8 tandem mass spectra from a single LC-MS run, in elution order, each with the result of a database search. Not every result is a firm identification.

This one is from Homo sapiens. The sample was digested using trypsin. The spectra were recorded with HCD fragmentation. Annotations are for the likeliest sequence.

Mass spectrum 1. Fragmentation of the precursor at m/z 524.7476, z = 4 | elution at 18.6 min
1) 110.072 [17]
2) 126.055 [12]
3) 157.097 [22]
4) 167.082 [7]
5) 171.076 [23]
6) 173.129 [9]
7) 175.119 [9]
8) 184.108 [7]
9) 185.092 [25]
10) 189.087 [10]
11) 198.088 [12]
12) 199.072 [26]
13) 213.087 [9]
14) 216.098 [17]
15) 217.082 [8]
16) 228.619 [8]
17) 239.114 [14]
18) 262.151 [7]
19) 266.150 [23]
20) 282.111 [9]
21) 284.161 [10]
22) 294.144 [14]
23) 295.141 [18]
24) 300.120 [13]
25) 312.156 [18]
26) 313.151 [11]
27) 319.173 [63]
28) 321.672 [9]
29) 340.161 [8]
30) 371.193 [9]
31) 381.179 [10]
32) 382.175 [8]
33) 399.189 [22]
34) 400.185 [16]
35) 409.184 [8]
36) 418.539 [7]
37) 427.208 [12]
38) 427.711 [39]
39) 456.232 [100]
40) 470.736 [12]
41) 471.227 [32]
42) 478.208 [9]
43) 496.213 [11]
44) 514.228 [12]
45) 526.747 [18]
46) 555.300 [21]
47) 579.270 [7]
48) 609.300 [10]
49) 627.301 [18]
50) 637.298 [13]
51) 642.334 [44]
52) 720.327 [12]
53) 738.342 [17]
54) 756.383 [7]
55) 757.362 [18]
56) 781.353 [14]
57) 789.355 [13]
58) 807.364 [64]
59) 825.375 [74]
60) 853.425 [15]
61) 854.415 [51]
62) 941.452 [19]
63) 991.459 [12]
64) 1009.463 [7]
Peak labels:
| m/z | ion |
|---|---|
| 175.119 | y_1 |
| 262.151 | y_2 |
| 319.173 | y_3 |
| 456.232 | y_4 |
| 228.619 | y_4 2+ |
| 555.300 | y_5 |
| 642.334 | y_6 |
| 321.672 | y_6 2+ |
| 757.362 | y_7 |
| 854.415 | y_8 |
| 427.711 | y_8 2+ |
| 941.452 | y_9 |
| 471.227 | y_9 2+ |
| 627.301 | y_12 2+ |
| 418.539 | y_12 3+ |
| 217.082 | b_2 |
| 526.747 | y_10-NH3 2+ |
| 781.353 | y_15-NH3 2+ |
| 199.072 | b_2-H2O |
| 312.156 | b_3-H2O |
| 399.189 | b_4-H2O |
| 637.298 | b_6-H2O |
| 738.342 | b_7-H2O |
| 825.375 | b_8-H2O |
| 1009.463 | b_10-H2O |
| 189.087 | a_2 |
| 157.097 | int. SP-CO |
| 167.082 | int. SP-H2O |
| 185.092 | int. SP |
| 198.088 | int. SQ-H2O |
| 213.087 | int. PN(+0.98) |
| 216.098 | int. SQ |
| 239.114 | int. TH |
| 282.111 | int. SPN(+0.98)-H2O |
| 295.141 | int. PSQ-H2O |
| 300.120 | int. SPN(+0.98) |
| 313.151 | int. PSQ |
| 340.161 | int. THT |
| 400.185 | int. SPSQ |
| 110.072 | imm H |
Best hit: ESLSTHTSPSQSPN(+0.98)SVHGSR, 99%
Share of listed intensity explained: 73%
Bond coverage: 11 of 19

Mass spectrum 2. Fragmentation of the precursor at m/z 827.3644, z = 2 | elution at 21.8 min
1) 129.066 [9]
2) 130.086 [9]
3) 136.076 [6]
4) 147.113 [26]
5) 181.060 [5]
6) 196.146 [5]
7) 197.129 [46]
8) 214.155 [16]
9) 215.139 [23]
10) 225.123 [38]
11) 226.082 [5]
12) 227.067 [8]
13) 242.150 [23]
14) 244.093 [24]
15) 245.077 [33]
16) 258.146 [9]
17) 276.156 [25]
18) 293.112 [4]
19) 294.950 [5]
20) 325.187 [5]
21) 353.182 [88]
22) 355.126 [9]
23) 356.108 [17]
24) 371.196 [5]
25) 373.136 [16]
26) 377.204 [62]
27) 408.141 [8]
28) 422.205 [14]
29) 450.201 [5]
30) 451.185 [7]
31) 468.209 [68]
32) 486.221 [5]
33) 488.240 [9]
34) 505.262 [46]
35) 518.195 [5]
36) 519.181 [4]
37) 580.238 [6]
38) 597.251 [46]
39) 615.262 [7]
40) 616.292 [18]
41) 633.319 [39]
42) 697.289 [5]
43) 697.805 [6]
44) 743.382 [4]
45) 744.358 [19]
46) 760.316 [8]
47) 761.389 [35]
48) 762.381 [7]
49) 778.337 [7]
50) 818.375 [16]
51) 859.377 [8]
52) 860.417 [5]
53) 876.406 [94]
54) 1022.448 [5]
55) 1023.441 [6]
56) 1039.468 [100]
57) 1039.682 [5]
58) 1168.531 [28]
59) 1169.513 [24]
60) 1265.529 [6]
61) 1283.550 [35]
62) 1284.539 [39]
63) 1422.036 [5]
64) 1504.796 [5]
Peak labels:
| m/z | ion |
|---|---|
| 147.113 | y_1 |
| 276.156 | y_2 |
| 377.204 | y_3 |
| 505.262 | y_4 |
| 633.319 | y_5 |
| 761.389 | y_6 |
| 876.406 | y_7 |
| 1039.468 | y_8 |
| 1168.531 | y_9 |
| 1283.550 | y_10 |
| 371.196 | b_3 |
| 486.221 | b_4 |
| 615.262 | b_5 |
| 778.337 | b_6 |
| 130.086 | y_1-NH3 |
| 258.146 | y_2-H2O |
| 488.240 | y_4-NH3 |
| 616.292 | y_5-NH3 |
| 743.382 | y_6-H2O |
| 744.358 | y_6-NH3 |
| 859.377 | y_7-NH3 |
| 1022.448 | y_8-NH3 |
| 1265.529 | y_10-H2O |
| 697.289 | y_11-H2O 2+ |
| 225.123 | b_2-H2O |
| 353.182 | b_3-H2O |
| 468.209 | b_4-H2O |
| 597.251 | b_5-H2O |
| 760.316 | b_6-H2O |
| 215.139 | a_2 |
| 818.375 | precursor-H2O 2+ |
| 214.155 | int. LQ-CO |
| 227.067 | int. DE-H2O |
| 242.150 | int. LQ |
| 244.093 | int. QD |
| 245.077 | int. DE |
| 293.112 | int. EY |
| 355.126 | int. QDE-H2O |
| 373.136 | int. QDE |
| 408.141 | int. DEY |
| 136.076 | imm Y |
Best hit: Q(+0.98)LQDEYDQQQTEK, 90%; or QLQ(+0.98)DEYDQQQTEK, 10%
Share of listed intensity explained: 81%
Bond coverage: 10 of 12

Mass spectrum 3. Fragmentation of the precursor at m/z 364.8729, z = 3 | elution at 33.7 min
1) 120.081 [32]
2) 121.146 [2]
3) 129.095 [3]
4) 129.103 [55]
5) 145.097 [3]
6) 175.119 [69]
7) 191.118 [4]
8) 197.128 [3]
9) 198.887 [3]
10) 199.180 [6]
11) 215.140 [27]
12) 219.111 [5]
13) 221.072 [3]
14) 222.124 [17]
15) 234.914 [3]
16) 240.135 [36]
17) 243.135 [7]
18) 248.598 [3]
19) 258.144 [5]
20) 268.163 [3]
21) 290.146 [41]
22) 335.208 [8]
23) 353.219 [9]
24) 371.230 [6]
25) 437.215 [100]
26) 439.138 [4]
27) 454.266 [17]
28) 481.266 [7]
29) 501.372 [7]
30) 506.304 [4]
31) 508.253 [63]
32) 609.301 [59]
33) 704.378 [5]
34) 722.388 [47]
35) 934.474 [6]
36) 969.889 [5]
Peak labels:
| m/z | ion |
|---|---|
| 175.119 | y_1 |
| 290.146 | y_2 |
| 437.215 | y_3 |
| 219.111 | y_3 2+ |
| 508.253 | y_4 |
| 609.301 | y_5 |
| 722.388 | y_6 |
| 243.135 | b_2 |
| 371.230 | b_3 |
| 704.378 | y_6-H2O |
| 353.219 | b_3-H2O |
| 215.140 | a_2 |
| 240.135 | int. EK-H2O |
| 258.144 | int. EK |
| 120.081 | imm F |
Best hit: LEKLTAFDR, 99%
Share of listed intensity explained: 76%
Bond coverage: 7 of 8

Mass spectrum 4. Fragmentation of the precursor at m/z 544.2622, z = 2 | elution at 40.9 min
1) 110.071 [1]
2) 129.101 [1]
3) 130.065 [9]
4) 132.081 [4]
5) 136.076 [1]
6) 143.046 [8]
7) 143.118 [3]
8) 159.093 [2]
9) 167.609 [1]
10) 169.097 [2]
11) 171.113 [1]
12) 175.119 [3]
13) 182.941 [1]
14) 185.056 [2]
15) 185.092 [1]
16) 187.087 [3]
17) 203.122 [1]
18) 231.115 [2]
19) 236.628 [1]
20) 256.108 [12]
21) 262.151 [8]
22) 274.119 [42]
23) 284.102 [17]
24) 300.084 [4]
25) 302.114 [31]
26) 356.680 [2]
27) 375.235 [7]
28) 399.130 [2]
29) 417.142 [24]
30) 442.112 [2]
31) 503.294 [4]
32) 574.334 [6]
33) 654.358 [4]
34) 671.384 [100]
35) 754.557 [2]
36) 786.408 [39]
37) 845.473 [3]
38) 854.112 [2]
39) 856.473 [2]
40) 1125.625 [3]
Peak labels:
| m/z | ion |
|---|---|
| 175.119 | y_1 |
| 262.151 | y_2 |
| 375.235 | y_3 |
| 503.294 | y_4 |
| 574.334 | y_5 |
| 671.384 | y_6 |
| 786.408 | y_7 |
| 302.114 | b_2 |
| 417.142 | b_3 |
| 654.358 | y_6-NH3 |
| 284.102 | b_2-H2O |
| 399.130 | b_3-H2O |
| 274.119 | a_2 |
| 169.097 | int. PA |
| 159.093 | imm W |
Best hit: N(+0.98)WDPAQLSR, 99%
Share of listed intensity explained: 80%
Bond coverage: 7 of 8

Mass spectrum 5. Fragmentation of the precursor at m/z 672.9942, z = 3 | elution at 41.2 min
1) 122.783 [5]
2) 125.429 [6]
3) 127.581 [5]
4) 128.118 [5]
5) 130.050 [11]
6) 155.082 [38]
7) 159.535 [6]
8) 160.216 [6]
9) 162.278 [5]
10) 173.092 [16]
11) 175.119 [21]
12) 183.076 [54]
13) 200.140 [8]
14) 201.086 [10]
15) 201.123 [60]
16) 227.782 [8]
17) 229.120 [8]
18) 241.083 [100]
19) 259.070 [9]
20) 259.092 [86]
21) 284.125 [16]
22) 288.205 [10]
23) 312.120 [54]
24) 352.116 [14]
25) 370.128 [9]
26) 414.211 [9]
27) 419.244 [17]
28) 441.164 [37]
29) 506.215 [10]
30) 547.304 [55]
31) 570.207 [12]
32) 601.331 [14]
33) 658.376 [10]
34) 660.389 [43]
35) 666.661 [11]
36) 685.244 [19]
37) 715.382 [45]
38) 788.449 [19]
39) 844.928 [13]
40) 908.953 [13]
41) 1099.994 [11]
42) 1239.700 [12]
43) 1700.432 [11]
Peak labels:
| m/z | ion |
|---|---|
| 175.119 | y_1 |
| 288.205 | y_2 |
| 419.244 | y_3 |
| 547.304 | y_4 |
| 660.389 | y_5 |
| 788.449 | y_6 |
| 601.331 | y_9 2+ |
| 715.382 | y_11 2+ |
| 908.953 | y_14 2+ |
| 201.086 | b_2 |
| 183.076 | b_2-H2O |
| 312.120 | b_3-H2O |
| 441.164 | b_4-H2O |
| 570.207 | b_5-H2O |
| 685.244 | b_6-H2O |
| 173.092 | a_2 |
| 201.123 | int. DL-CO |
| 229.120 | int. DL |
| 241.083 | int. EE-H2O |
| 259.092 | int. EE |
| 414.211 | int. QRE |
Best hit: Q(+0.98)AEEEDLQREQLQMLR, 99%
Share of listed intensity explained: 75%
Bond coverage: 9 of 15

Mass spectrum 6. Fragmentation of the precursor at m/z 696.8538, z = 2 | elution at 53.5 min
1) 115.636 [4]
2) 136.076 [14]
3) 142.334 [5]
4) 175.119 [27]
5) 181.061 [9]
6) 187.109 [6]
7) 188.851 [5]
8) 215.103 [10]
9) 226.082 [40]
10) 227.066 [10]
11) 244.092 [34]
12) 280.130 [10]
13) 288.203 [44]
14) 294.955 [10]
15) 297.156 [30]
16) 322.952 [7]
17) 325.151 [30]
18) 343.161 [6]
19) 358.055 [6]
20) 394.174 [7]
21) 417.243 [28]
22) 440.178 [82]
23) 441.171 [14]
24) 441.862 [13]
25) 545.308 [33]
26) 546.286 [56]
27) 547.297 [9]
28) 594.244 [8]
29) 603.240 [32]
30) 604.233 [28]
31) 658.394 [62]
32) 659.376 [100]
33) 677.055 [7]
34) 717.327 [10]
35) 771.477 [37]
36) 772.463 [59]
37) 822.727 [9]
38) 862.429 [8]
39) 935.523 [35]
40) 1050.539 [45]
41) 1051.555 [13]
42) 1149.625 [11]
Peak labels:
| m/z | ion |
|---|---|
| 175.119 | y_1 |
| 288.203 | y_2 |
| 417.243 | y_3 |
| 546.286 | y_4 |
| 659.376 | y_5 |
| 772.463 | y_6 |
| 935.523 | y_7 |
| 1050.539 | y_8 |
| 1149.625 | y_9 |
| 244.092 | b_2 |
| 343.161 | b_3 |
| 226.082 | b_2-H2O |
| 227.066 | b_2-NH3 |
| 325.151 | b_3-H2O |
| 440.178 | b_4-H2O |
| 603.240 | b_5-H2O |
| 604.233 | b_5-NH3 |
| 187.109 | int. VD-CO |
| 215.103 | int. VD |
| 136.076 | imm Y |
Best hit: ENVDYIIQ(+0.98)ELR, 99%
Share of listed intensity explained: 69%
Bond coverage: 9 of 10

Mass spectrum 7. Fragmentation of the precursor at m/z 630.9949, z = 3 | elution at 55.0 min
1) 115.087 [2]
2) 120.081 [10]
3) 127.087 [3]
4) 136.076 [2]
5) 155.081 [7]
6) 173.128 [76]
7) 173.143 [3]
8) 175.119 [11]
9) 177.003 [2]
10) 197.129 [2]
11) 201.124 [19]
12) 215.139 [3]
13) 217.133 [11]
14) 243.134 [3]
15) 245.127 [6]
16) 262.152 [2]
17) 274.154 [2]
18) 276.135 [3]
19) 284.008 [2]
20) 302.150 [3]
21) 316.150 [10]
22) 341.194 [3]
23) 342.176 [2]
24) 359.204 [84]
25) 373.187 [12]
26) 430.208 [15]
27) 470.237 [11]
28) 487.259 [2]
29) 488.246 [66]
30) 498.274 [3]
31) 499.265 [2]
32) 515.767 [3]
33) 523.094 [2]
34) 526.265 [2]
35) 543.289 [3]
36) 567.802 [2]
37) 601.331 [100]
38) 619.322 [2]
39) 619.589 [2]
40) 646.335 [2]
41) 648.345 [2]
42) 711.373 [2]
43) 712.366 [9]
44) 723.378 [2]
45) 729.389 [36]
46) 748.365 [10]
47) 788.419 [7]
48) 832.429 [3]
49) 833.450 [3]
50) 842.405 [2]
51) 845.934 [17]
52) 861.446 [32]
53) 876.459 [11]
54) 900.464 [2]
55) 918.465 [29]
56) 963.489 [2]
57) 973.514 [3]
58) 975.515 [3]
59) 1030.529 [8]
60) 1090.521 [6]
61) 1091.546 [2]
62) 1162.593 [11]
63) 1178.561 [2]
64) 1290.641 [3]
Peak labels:
| m/z | ion |
|---|---|
| 175.119 | y_1 |
| 262.152 | y_2 |
| 359.204 | y_3 |
| 488.246 | y_4 |
| 601.331 | y_5 |
| 729.389 | y_6 |
| 876.459 | y_7 |
| 973.514 | y_8 |
| 487.259 | y_8 2+ |
| 1030.529 | y_9 |
| 515.767 | y_9 2+ |
| 788.419 | y_13 2+ |
| 845.934 | y_14 2+ |
| 201.124 | b_2 |
| 316.150 | b_3 |
| 619.322 | b_5 |
| 748.365 | b_6 |
| 861.446 | b_7 |
| 918.465 | b_8 |
| 1162.593 | b_10 |
| 1290.641 | b_11 |
| 245.127 | y_2-NH3 |
| 341.194 | y_3-H2O |
| 342.176 | y_3-NH3 |
| 470.237 | y_4-H2O |
| 711.373 | y_6-H2O |
| 712.366 | y_6-NH3 |
| 900.464 | b_8-H2O |
| 499.265 | b_9-H2O 2+ |
| 173.128 | a_2 |
| 833.450 | a_7 |
| 127.087 | int. GP-CO |
| 155.081 | int. GP |
| 215.139 | int. EI-CO |
| 243.134 | int. EI |
| 276.135 | int. FQ |
| 302.150 | int. GPF |
| 373.187 | int. PFQ |
| 430.208 | int. GPFQ |
| 120.081 | imm F |
Best hit: SLDFREIGPFQLEPSR, 99%
Share of listed intensity explained: 91%
Bond coverage: 13 of 15

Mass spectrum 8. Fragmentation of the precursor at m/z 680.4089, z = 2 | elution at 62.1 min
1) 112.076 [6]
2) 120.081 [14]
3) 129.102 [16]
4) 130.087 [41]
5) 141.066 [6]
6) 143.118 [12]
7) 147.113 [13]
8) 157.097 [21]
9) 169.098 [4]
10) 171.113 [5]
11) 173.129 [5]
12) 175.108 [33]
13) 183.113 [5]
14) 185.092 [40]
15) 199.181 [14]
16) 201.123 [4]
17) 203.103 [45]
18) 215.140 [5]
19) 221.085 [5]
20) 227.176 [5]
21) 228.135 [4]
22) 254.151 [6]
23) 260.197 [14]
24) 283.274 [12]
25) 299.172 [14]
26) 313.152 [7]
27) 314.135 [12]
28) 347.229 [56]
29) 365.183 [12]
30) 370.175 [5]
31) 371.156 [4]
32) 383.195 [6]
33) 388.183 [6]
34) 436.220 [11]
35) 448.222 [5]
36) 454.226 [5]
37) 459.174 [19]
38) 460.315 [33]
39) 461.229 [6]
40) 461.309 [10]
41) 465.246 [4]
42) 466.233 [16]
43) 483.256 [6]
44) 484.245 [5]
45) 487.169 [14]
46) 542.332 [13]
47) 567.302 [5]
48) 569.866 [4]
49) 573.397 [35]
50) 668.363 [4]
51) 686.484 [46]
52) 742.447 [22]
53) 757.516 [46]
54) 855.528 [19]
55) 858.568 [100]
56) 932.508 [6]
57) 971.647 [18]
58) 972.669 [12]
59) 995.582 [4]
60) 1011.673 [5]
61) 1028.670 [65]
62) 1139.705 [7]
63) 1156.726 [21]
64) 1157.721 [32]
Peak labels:
| m/z | ion |
|---|---|
| 147.113 | y_1 |
| 260.197 | y_2 |
| 347.229 | y_3 |
| 460.315 | y_4 |
| 573.397 | y_5 |
| 686.484 | y_6 |
| 757.516 | y_7 |
| 858.568 | y_8 |
| 971.647 | y_9 |
| 1028.670 | y_10 |
| 1157.721 | y_11 |
| 203.103 | b_2 |
| 129.102 | y_1-H2O |
| 130.087 | y_1-NH3 |
| 1139.705 | y_11-H2O |
| 185.092 | b_2-H2O |
| 314.135 | b_3-H2O |
| 371.156 | b_4-H2O |
| 484.245 | b_5-H2O |
| 995.582 | b_10-H2O |
| 175.108 | a_2 |
| 143.118 | int. GL-CO |
| 171.113 | int. GL |
| 173.129 | int. LS-CO |
| 183.113 | int. LS-H2O |
| 199.181 | int. LL-CO |
| 201.123 | int. LS |
| 215.140 | int. LT |
| 227.176 | int. LL |
Best hit: TTQ(+0.98)GLTALLLSLK, 60%; or TTQGLTALLLSLK isolated at M+1, 40%